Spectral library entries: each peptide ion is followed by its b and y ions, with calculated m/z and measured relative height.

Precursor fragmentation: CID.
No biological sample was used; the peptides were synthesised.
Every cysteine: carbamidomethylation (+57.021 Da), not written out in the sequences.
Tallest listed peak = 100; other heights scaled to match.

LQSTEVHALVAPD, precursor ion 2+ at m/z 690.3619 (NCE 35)
231.098 40 y2
242.150 3 b2
302.135 30 y3
401.203 3 y4
490.264 1 b9++
514.287 1 y5
526.275 2 y10++
539.798 2 b10++
559.272 6 b5
569.791 1 y11++
575.317 6 b11++
585.324 3 y6
623.843 7 b12++
633.820 4 y12++
658.341 8 b6
722.383 5 y7
795.400 3 b7
821.452 5 y8
866.437 3 b8
950.494 2 y9
979.521 14 b9
1051.542 3 y10
1078.589 69 b10
1138.574 15 y11
1149.626 100 b11

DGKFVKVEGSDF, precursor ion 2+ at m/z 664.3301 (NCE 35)
281.113 6 y2
301.151 5 b3
368.145 1 y3
387.729 1 b7++
425.167 4 y4
448.219 21 b4
452.250 2 b8++
480.761 1 b9++
514.258 1 y9++
524.277 11 b10++
547.287 33 b5
554.209 15 y5
578.306 16 y10++
581.791 100 b11++
606.817 77 y11++
653.278 8 y6
675.382 4 b6
774.451 16 b7
781.373 32 y7
880.441 34 y8
903.493 19 b8
960.515 5 b9
1027.510 50 y9
1047.547 7 b10
1162.574 3 b11

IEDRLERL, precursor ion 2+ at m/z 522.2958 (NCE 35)
243.134 2 b2
288.203 4 y2
343.719 20 y5++
401.233 50 y6++
417.246 2 y3
456.749 10 b7++
465.754 100 y7++
514.262 14 b4
530.330 2 y4
627.346 1 b5
756.389 6 b6

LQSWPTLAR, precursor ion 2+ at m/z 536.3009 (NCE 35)
242.150 31 b2
246.156 3 y2
329.182 7 b3
359.240 2 y3
415.730 1 y7++
460.288 2 y4
479.759 8 y8++
515.261 11 b4
557.341 53 y5
713.362 6 b6
743.420 16 y6
826.446 5 b7
830.452 100 y7
958.510 2 y8

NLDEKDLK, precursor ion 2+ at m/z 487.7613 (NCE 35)
147.113 3 y1
228.134 7 b2
260.197 68 y2
343.161 2 b3
374.198 2 y6++
375.224 3 y3
430.740 7 y7++
472.204 4 b4
503.319 4 y4
600.299 3 b5
632.361 7 y5
715.326 100 b6
747.388 36 y6
828.410 5 b7

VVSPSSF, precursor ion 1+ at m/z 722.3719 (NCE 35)
253.118 3 y2
340.150 2 y3
437.203 100 y4
470.261 4 b5
524.235 57 y5
557.293 17 b6

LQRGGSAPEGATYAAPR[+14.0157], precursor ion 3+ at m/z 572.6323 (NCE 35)
189.135 2 y1
242.150 3 b2
286.187 18 y2
296.166 4 y5++
335.685 1 b7++
346.690 11 y6++
357.224 53 y3
384.212 5 b8++
428.262 100 y4
448.733 24 b9++
477.244 13 b10++
512.762 58 b11++
523.767 34 y10++
559.285 3 y11++
563.286 85 b12++
591.325 64 y5
599.326 2 b6
631.312 7 y13++
644.818 73 b13++
670.363 43 b7
680.336 69 b14++
692.373 39 y6
715.855 32 b15++
737.873 2 y15++
763.410 4 y7
764.381 3 b16++
820.431 11 y8
896.458 11 b9
949.474 2 y9
953.480 4 b10
1024.517 12 b11
1125.565 2 b12

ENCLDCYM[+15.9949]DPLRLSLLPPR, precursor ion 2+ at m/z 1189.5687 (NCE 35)
369.224 5 y3
581.377 26 y10++
793.940 2 y13++
795.509 5 y7
873.955 58 y14++
1005.460 5 b16++
1125.047 9 y18++
1161.747 100 y10
1217.391 7 b9

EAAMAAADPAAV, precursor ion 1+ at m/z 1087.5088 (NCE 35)
357.213 4 y4
403.165 2 b4
472.240 5 y5
474.202 3 b5
543.277 6 y6
545.239 10 b6
614.314 5 y7
616.276 14 b7
685.352 5 y8
731.303 64 b8
816.392 4 y9
828.356 3 b9
887.429 5 y10
899.393 30 b10
970.430 100 b11

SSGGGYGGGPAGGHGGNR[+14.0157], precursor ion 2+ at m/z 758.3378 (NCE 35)
303.178 3 y2
346.136 1 b5
360.199 7 y3
417.220 33 y4
418.710 14 y9++
447.220 6 y10++
475.731 10 y11++
504.242 30 y12++
509.199 5 b6
554.279 23 y5
566.221 4 b7
578.742 3 b15++
585.774 21 y13++
611.301 28 y6
614.284 28 y14++
623.242 5 b8
642.795 23 y15++
664.274 2 b17++
668.322 68 y7
671.306 87 y16++
680.263 5 b9
714.822 15 y17++
739.359 26 y8
777.316 2 b10
836.412 70 y9
848.353 6 b11
893.434 53 y10
905.375 3 b12
950.455 50 y11
962.396 5 b13
1007.477 100 y12
1099.455 39 b14
1156.477 12 b15
1170.540 7 y13
1213.498 3 b16
1227.561 4 y14
1327.541 8 b17
1341.604 2 y16

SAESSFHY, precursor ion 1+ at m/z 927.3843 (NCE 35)
319.140 35 y2
375.151 2 b4
462.183 2 b5
466.208 11 y3
553.241 6 y4
609.251 3 b6
640.273 26 y5
746.310 100 b7
769.315 13 y6
840.352 2 y7

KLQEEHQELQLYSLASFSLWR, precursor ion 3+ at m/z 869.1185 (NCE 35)
354.695 1 y5++
361.198 11 y2
370.245 1 b3
383.198 2 b6++
398.211 2 y6++
447.227 2 b7++
474.282 13 y3
490.272 2 y8++
499.287 1 b4
511.749 4 b8++
561.314 30 y4
568.291 9 b9++
615.319 2 y10++
628.330 3 b5
632.320 23 b10++
671.861 2 y11++
688.862 59 b11++
708.383 27 y5
735.891 4 y12++
765.389 4 b6
770.394 61 b12++
792.433 4 y13++
795.415 62 y6
813.910 26 b13++
856.954 20 y14++
893.448 5 b7
905.970 100 b15++
920.983 1 y15++
949.486 46 b16++
979.536 23 y8
989.513 3 y16++
1022.490 21 b8
1054.034 6 y17++
1066.568 57 y9
1118.555 3 y18++
1123.079 39 b19++
1135.574 8 b9
1182.585 2 y19++
1216.118 24 b20++
1229.631 25 y10
1239.127 2 y20++
1263.633 3 b10
1342.715 7 y11
1376.717 2 b11
1470.774 3 y12

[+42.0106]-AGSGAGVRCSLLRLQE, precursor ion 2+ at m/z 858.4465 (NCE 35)
258.108 5 b3
276.119 3 y2
315.130 11 b4
349.683 4 b8++
386.167 10 b5
389.203 5 y3
429.698 1 b9++
443.188 10 b6
473.214 12 b10++
509.771 4 y8++
529.756 7 b11++
542.257 5 b7
545.304 17 y4
586.298 3 b12++
587.822 8 y9++
637.356 7 y10++
658.388 27 y5
664.349 74 b13++
665.867 22 y11++
698.358 49 b8
701.385 20 y12++
720.891 26 b14++
729.896 29 y13++
771.472 85 y6
773.412 16 y14++
784.920 100 b15++
801.923 34 y15++
945.421 10 b10
1018.535 58 y8
1058.505 22 b11
1171.589 18 b12
1327.690 1 b13
1330.726 2 y11
1568.833 2 b15

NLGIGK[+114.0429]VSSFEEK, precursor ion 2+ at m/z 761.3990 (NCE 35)
228.134 7 b2
276.155 12 y2
285.156 41 b3
349.203 2 b6++
398.240 9 b4
405.198 4 y3
413.203 5 y7++
455.261 3 b5
485.769 1 b9++
534.272 4 y8++
552.266 13 y4
562.783 23 y9++
619.325 14 y10++
623.825 3 b11++
639.298 39 y5
647.836 96 y11++
688.346 5 b12++
697.399 50 b6
704.378 85 y12++
726.330 67 y6
796.468 27 b7
825.399 44 y7
883.500 10 b8
970.532 2 b9
1067.537 21 y8
1117.600 11 b10
1124.558 100 y9
1237.642 16 y10
1246.643 11 b11
1294.664 24 y11
1375.685 11 b12